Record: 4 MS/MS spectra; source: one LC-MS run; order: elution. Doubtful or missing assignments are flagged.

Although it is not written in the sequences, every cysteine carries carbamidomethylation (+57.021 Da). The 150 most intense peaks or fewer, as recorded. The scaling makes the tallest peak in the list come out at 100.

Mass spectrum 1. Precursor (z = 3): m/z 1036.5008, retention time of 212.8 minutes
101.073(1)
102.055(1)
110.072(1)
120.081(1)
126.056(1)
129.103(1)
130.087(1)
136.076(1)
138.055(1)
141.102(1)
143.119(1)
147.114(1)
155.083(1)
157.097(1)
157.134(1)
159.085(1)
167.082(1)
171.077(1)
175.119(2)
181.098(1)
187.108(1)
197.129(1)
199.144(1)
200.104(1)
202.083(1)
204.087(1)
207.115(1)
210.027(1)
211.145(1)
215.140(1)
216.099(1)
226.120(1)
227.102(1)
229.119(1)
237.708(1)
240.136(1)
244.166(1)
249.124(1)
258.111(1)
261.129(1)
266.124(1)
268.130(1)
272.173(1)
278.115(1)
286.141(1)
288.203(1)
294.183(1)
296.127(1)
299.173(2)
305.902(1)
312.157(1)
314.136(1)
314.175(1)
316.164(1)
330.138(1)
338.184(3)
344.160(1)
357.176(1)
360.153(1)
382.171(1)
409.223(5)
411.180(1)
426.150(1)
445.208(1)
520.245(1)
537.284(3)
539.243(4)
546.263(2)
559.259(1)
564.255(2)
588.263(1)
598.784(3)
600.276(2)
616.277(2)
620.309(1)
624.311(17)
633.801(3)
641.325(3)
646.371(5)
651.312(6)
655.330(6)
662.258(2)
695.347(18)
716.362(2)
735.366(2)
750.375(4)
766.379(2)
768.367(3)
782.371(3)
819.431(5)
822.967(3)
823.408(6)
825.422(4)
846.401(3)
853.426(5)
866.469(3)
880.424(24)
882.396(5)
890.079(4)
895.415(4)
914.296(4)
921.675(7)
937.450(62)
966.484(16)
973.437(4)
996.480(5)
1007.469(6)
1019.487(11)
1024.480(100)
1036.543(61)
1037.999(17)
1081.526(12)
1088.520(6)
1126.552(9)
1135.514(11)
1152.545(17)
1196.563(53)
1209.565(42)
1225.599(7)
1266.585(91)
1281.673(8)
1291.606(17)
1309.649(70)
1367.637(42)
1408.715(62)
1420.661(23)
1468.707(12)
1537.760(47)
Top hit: ALEMTLGHLDDLVETTTGGQSGGQASQAYR picked at isotope +1
Posterior probability: 99%
Calculated mass: 3105.4673 Da; Explained intensity: 71%; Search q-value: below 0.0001; Neutral mass: 3106.481 Da (M+1 peak)
Ion assignments:
1024.480 → y10+
1266.585 → y13+
1309.649 → b12+
937.450 → y9+
1408.715 → b13+
1196.563 → b11+
1537.760 → b14+
1209.565 → y12+
1367.637 → y14+
880.424 → y8+
695.347 → y6+
624.311 → y5+
1152.545 → y11+
1081.526 → b10+
1135.514 → y11-NH3+
1007.469 → y10-NH3+
823.408 → y7+
655.330 → b12++
853.426 → b8+
409.223 → y3+
633.801 → y13++
641.325 → b6-H2O+
598.784 → b11++
338.184 → y2+
537.284 → y4+
716.362 → b7+
546.263 → b5+
175.119 → y1+
344.160 → int(TGGQ)
520.245 → y4-NH3+
445.208 → b4+
200.104 → int(QA)
314.175 → b3+
229.119 → int(LD)
157.134 → a2+
110.072 → imm. H
216.099 → int(QS)
136.076 → imm. Y
215.140 → int(TL)
197.129 → int(TL-H2O)
202.083 → int(SGG)
101.073 → imm. Q
102.055 → imm. E

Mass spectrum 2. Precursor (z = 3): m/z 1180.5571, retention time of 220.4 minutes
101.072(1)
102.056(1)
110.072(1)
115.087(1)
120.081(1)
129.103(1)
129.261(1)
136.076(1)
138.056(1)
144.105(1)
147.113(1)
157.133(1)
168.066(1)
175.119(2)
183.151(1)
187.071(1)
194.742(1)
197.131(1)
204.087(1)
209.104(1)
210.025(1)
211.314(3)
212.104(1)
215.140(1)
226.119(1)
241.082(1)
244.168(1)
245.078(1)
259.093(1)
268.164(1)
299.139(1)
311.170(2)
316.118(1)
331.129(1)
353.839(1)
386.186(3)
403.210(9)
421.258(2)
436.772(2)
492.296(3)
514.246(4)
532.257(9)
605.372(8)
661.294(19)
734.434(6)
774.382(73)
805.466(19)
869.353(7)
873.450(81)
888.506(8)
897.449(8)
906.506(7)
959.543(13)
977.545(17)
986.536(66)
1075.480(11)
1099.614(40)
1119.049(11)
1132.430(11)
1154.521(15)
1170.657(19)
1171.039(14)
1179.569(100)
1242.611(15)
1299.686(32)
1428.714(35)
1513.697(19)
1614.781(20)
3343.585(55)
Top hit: IVAHALEATAGGSEADEGDEGEEEALLVIEEPMR picked at isotope +2
Posterior probability: 99%
Calculated mass: 3536.6465 Da; Explained intensity: 63%; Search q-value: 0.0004; Neutral mass: 3538.649 Da (M+2 peak)
Ion assignments:
873.450 → y7+
774.382 → y6+
986.536 → y8+
1099.614 → y9+
1428.714 → y12+
1299.686 → y11+
1614.781 → y14+
805.466 → b8+
1170.657 → y10+
661.294 → y5+
977.545 → b10+
959.543 → b10-H2O+
403.210 → y3+
532.257 → y4+
888.506 → b9-H2O+
605.372 → b6+
906.506 → b9+
734.434 → b7+
514.246 → y4-H2O+
386.186 → y3-NH3+
492.296 → b5+
175.119 → y1+
421.258 → b4+
241.082 → int(EE-H2O)
259.093 → int(EE)
110.072 → imm. H
245.078 → int(DE)
209.104 → int(AH)
187.071 → int(AD)
102.056 → imm. E

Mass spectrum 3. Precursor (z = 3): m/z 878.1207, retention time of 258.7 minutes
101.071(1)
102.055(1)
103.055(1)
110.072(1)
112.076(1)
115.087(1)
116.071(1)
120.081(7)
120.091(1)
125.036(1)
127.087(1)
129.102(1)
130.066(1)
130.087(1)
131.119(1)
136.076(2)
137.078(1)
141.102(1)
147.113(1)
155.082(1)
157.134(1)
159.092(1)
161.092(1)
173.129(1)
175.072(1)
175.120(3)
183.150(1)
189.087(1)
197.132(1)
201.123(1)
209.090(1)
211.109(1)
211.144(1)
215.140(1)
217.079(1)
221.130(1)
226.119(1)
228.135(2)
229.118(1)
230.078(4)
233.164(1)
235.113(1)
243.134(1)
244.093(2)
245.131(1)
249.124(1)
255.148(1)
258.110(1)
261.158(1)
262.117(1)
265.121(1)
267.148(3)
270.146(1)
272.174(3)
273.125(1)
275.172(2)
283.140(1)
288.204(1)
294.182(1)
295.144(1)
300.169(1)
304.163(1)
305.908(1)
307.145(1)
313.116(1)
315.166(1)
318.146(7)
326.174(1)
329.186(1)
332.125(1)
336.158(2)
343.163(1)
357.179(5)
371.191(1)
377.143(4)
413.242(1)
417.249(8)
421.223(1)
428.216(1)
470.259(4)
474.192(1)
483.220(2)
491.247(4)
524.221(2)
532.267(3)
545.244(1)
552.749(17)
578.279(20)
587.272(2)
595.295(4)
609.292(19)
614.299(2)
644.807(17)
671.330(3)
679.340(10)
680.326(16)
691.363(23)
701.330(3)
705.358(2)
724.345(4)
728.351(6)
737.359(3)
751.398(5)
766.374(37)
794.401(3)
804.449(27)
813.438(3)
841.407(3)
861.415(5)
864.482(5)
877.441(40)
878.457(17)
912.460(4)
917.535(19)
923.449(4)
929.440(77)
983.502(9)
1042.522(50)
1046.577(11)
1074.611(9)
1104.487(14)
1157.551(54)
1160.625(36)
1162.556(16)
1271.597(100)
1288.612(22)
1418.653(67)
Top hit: NN[Deamidated]FPHLHENLAALNELLISSEGAK
Posterior probability: 65%
Close rivals: N[Deamidated]NFPHLHENLAALNELLISSEGAK (35%)
The fragments leave the site open.
Neutral mass: 2631.340 Da
Ion assignments, taking the likeliest candidate:
1271.597 → b11-NH3+
1160.625 → y11+
804.449 → y8+
691.363 → y7+
1288.612 → b11+
578.279 → y6+
917.535 → y9+
609.292 → b10++
552.749 → b9++
644.807 → b11++
680.326 → b12++
1104.487 → b9+
1046.577 → y10+
120.081 → imm. F
728.351 → b13-NH3++
357.179 → int(ENL)
377.143 → b3+
491.247 → y5+
470.259 → int(LNEL)
724.345 → b6+
230.078 → b2+
671.330 → b12-H2O++
813.438 → y16-NH3++
275.172 → y3+
244.093 → int(EN)
228.135 → int(NL)
129.102 → y1-H2O+
201.123 → y2-NH3+
428.216 → int(ENLA)
110.072 → imm. H
243.134 → int(EL)
147.113 → y1+
130.087 → y1-NH3+
245.131 → int(FP)
215.140 → int(EL-CO)
258.110 → int(EGA)
102.055 → imm. E
175.072 → int(SS)

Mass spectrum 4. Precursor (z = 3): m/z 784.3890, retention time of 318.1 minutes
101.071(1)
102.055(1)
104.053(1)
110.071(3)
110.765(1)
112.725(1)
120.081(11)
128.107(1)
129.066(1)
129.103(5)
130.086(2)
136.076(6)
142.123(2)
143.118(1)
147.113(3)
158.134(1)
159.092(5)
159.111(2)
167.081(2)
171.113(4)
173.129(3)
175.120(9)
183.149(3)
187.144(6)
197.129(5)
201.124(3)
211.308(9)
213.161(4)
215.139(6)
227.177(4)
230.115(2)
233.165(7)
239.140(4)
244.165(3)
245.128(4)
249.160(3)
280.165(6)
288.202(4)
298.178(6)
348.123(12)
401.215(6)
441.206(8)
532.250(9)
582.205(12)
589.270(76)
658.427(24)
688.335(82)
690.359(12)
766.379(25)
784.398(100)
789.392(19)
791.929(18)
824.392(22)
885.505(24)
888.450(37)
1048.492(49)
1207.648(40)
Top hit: TDMLPSLLTTDLCSLVGNQDR picked at isotope +2
Posterior probability: 90%
Calculated mass: 2348.1352 Da; Explained intensity: 45%; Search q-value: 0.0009; Neutral mass: 2350.145 Da (M+2 peak)
Ion assignments:
688.335 → y6+
589.270 → y5+
1048.492 → y9+
888.450 → y8+
348.123 → b3+
532.250 → y4+
175.120 → y1+
215.139 → int(LT)
280.165 → int(LPS-H2O)
401.215 → y7++
298.178 → int(LPS)
187.144 → int(LT-CO)
197.129 → int(LT-H2O)
213.161 → int(LV)
227.177 → int(LL)
201.124 → int(SL)
173.129 → int(SL-CO)
104.053 → imm. M
101.071 → imm. Q

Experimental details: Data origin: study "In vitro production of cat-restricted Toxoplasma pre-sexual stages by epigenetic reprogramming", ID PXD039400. Organisms in this study: Homo sapiens and Toxoplasma gondii RH. Digestion of the proteins employed trypsin. Which instrument? Q Exactive HF.